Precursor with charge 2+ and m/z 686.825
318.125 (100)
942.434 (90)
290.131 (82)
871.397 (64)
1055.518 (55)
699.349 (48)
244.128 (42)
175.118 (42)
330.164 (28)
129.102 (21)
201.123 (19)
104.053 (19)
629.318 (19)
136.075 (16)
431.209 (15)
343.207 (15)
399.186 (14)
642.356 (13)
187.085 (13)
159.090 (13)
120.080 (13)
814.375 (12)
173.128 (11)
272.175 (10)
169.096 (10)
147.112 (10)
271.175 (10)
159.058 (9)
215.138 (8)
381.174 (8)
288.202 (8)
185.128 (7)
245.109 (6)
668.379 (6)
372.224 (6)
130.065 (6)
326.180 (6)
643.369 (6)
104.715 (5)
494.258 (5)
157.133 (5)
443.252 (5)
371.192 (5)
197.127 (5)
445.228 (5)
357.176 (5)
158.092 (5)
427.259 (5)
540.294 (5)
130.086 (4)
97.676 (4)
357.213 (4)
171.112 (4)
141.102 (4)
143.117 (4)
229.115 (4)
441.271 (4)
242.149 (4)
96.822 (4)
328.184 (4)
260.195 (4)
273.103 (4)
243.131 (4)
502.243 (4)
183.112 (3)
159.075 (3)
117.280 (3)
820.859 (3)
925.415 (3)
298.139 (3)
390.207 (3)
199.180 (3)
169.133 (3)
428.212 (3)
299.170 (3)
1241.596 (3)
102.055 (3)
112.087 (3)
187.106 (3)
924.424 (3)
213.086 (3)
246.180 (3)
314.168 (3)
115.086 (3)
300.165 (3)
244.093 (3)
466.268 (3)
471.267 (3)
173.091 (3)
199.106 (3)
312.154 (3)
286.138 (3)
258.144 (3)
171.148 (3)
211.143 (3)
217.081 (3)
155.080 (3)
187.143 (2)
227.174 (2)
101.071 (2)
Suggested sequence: MWIAGDGGNQPAR (0.99)
PTMs: none
Intensity explained: 57%
Bond coverage: 9 of 12
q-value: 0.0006
Precursor neutral mass: 1371.635 Da
Explained peaks:
imm. Q	101.071
imm. M	104.053
imm. R-NH3	112.087
internal PA-CO	141.102
internal IA-CO	157.133
y1-NH3	158.092
imm. W	159.090
internal PA	169.096
y1	175.118
internal IA	185.128
internal IAG	242.149
internal AGD	244.093
a2	290.131
b2	318.125
y3-NH3	326.180
y3	343.207
internal IAGD	357.176
b3	431.209
y4	471.267
b4	502.243
y7	699.349
y8	814.375
y9	871.397
y10-H2O	924.424
y10-NH3	925.415
y10	942.434
y11	1055.518
y12	1241.596

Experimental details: Protein cleavage by trypsin. Fragmentation was carried out by HCD, with Q Exactive Plus as the instrument.